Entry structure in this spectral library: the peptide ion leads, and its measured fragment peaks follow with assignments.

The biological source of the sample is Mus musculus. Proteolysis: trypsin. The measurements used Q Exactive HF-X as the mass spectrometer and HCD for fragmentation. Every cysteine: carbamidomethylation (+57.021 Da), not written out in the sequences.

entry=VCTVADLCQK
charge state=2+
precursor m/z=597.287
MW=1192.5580
{101.072, 14} [imm(Q)];
{102.055, 30};
{110.072, 32};
{117.103, 46};
{120.081, 15};
{129.103, 94} [y1-H2O+];
{133.044, 16} [imm(C(cam))];
{136.076, 100};
{143.119, 14};
{147.113, 32} [y1+];
{157.134, 20};
{169.061, 14};
{175.120, 32};
{185.130, 14};
{187.072, 19};
{195.089, 17};
{201.124, 11};
{217.022, 25};
{227.104, 12};
{232.112, 30} [a2+];
{234.096, 12};
{243.081, 29};
{245.077, 11};
{260.107, 49} [b2+];
{261.157, 13};
{262.086, 11};
{270.146, 18};
{275.172, 14} [y2+];
{298.105, 17};
{303.914, 11};
{316.116, 21};
{343.146, 17} [b3-H2O+];
{361.155, 18} [b3+];
{369.225, 14};
{372.190, 23};
{400.229, 33};
{402.248, 13};
{415.161, 13};
{419.225, 46};
{433.173, 20};
{435.205, 23} [y3+];
{461.169, 32};
{482.312, 38};
{517.272, 26};
{518.292, 58};
{532.243, 14};
{548.287, 33} [y4+];
{560.234, 13};
{579.297, 12};
{588.310, 12};
{617.362, 91};
{628.310, 16};
{646.313, 20};
{663.317, 24} [y5+];
{716.435, 40};
{733.399, 12};
{734.351, 69} [y6+];
{743.364, 14};
{833.421, 35} [y7+];
{879.502, 27};
{915.389, 12};
{934.468, 89} [y8+];
{951.467, 13};
{1009.455, 15}
Conf.: 0.99

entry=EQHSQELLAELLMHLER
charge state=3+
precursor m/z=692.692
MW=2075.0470
{102.056, 20} [a1+];
{104.053, 12} [imm(M)];
{110.072, 54} [imm(H)];
{120.081, 34};
{129.066, 8};
{129.103, 24};
{130.065, 11};
{136.076, 100};
{143.118, 11};
{147.044, 9};
{147.113, 8};
{159.092, 51};
{173.129, 9};
{175.119, 28} [y1+];
{187.145, 11};
{215.138, 9};
{227.102, 10};
{240.098, 9} [b2-H2O+];
{277.656, 12} [y4++];
{288.203, 16};
{303.906, 15};
{303.950, 28};
{343.176, 11} [y5++];
{395.168, 10} [b3+];
{399.718, 11} [y6++];
{417.245, 15} [y3+];
{456.262, 11} [y7++];
{505.256, 10};
{554.306, 38} [y4+];
{556.301, 14} [y9++];
{583.281, 12} [b10++];
{606.987, 24} [y15+++];
{675.354, 19};
{680.677, 10};
{681.347, 14};
{685.345, 58} [y5+];
{686.689, 42} [p-H2O+++];
{703.353, 8};
{721.284, 10} [b6-H2O+];
{739.298, 10} [b6+];
{749.427, 19};
{751.403, 8};
{798.431, 44} [y6+];
{815.422, 13};
{815.912, 13};
{824.413, 8};
{824.903, 10};
{834.374, 10} [b7-H2O+];
{841.433, 19};
{848.505, 25};
{852.385, 23} [b7+];
{886.513, 22};
{907.475, 8};
{909.980, 13} [y15++];
{910.476, 21} [y15++ M+1];
{911.512, 25} [y7+];
{920.470, 9};
{928.448, 11};
{961.476, 8};
{965.460, 8} [b8+];
{1040.556, 21} [y8+];
{1111.586, 24} [y9+];
{1147.525, 11} [b10-H2O+];
{1165.543, 16} [b10+]
Conf.: 0.99